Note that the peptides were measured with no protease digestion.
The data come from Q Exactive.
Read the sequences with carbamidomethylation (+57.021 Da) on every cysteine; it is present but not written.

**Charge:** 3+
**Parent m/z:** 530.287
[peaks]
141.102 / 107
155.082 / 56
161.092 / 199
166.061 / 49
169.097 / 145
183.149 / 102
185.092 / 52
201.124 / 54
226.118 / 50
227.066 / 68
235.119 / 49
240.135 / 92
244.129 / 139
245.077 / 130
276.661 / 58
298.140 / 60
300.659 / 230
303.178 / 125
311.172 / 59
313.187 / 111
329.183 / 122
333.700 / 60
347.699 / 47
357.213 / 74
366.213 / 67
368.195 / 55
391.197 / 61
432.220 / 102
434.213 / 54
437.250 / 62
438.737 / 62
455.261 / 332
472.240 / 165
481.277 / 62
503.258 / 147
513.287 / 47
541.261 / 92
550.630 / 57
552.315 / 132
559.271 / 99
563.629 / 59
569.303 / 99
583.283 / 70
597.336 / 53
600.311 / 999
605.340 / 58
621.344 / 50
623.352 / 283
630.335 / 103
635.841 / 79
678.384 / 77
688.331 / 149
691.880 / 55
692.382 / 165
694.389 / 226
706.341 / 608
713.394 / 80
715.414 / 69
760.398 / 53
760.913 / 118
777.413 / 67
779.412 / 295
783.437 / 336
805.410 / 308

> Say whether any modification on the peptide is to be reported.
Yes, this peptide carries oxidation on M1.

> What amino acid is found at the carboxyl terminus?
A = alanine.

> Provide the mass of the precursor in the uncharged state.
1587.839 Da, found by subtracting 1.00728 from the m/z and multiplying the difference by 3.

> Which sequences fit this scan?
M[Oxidation]KVFVTGPLPAEGRA [confident, 99%]

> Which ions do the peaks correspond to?
y3+ (303.18), y4+ (432.22), y5+ (503.26), y6+ (600.31), y6++ (300.66), y7+ (713.39), y14+++ (481.28), b5+ (621.34), b5++ (311.17), b7+ (779.41), b8++ (438.74), y6-NH3+ (583.28), b7-CH4SO+ (715.41), internal-PAE (298.14)